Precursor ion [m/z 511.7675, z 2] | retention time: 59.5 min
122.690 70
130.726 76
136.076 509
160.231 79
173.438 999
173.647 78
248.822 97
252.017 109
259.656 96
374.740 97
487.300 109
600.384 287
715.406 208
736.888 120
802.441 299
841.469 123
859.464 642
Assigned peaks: 487.300 y4; 600.384 y5 +L; 715.406 y6 +D; 802.441 y7 +S; 859.464 y8 +G; 136.076 imm(Y)
Putative peptide: YGSDLQAIR
Reliability: almost certain, 99%
Also possible: n/a
Mass error: +1.2 ppm
Explained intensity: 51%
Cleavages seen: 5 of 8
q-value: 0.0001
From protein: Dynein axonemal heavy chain 17 (Dnah17, Q69Z23)
Position in protein: 3440-3448
Taxon: Mus musculus
Neutral mass: 1021.520 Da
Order taken from the database: Q6-R9

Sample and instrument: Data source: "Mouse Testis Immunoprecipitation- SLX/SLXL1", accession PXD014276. Organism(s): Mus musculus. Immunoprecipitation of SLX/SLXL1 from mouse testis lysate followed by mass spectrometry. Testes from wild type, Slx knockout, Slxl1 knockout and double knockout males were compared to identify interacting proteins. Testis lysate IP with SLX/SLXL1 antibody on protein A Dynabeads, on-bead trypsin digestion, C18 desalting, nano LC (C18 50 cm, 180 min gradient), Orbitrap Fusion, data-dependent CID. Conditions of this sample: material: testis lysate; treatment: SLX/SLXL1 antibody immunoprecipitation. Cleaved with trypsin. MS2 fragmentation method: HCD.